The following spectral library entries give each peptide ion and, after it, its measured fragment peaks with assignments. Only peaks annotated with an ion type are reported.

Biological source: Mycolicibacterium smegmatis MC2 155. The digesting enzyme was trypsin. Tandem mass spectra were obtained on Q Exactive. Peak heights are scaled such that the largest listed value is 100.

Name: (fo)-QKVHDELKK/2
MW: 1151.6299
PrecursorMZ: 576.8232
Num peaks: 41
84.045 8 E-H2O immonium
84.082 54 K-NH3 immonium
86.097 12 L/I immonium
101.072 4 Q immonium
101.108 4 K immonium
102.055 4 E immonium
110.072 12 H immonium
129.066 6 a1
129.102 100 y1-H2O
130.087 19 y1-NH3
147.113 23 y1
157.061 3 b1
267.145 21 b2-H2O
268.128 3 b2-NH3
275.209 8 y2
285.156 5 b2
352.160 3 VHD internal
356.228 2 a3
358.161 3 DEL internal
364.127 5 HDE-H2O internal
366.212 10 b3-H2O
382.135 9 HDE internal
384.223 10 b3
388.291 4 y3
481.203 4 VHDE internal
493.286 4 a4
495.217 10 HDEL internal
503.765 3 b8++
517.332 4 y4
521.282 4 b4
567.819 11 parent-H2O++
632.361 5 y5
636.313 4 b5
748.337 2 b6-NH3
765.344 6 b6
769.421 13 y6
850.441 2 a7
860.418 3 b7-H2O
868.484 6 y7
878.436 7 b7
1006.515 3 b8
Confidence in the match: high, 90%

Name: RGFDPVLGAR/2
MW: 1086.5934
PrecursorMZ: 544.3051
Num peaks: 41
86.097 11 L/I immonium
112.087 12 R-NH3 immonium
120.081 4 F immonium
157.109 11 y1-H2O
158.093 16 y1-NH3
169.133 9 PV-CO internal
171.113 3 LG internal
175.119 34 y1
197.103 10 b2-NH3
197.129 12 PV internal
214.132 2 b2
229.130 6 y2-NH3
242.150 2 LGA internal
246.156 2 y2
286.152 9 y3-NH3
303.180 3 y3
310.212 2 PVL internal
333.204 4 a3
344.172 4 b3-NH3
361.199 5 b3
367.234 4 PVLG internal
399.237 7 y4-NH3
416.262 3 y4
417.177 5 GFDP internal
438.271 2 PVLGA internal
458.216 2 b4-H2O
459.200 28 b4-NH3
476.226 100 b4
535.300 2 parent-H2O++
535.792 16 parent-NH3++
573.279 5 b5
595.356 5 y6-NH3
612.383 100 y6
644.350 7 a6
655.322 2 b6-NH3
672.345 9 b6
727.404 2 y7
757.432 3 a7
785.426 3 b7
842.452 2 b8
931.501 5 y9
Confidence in the match: very high, 99%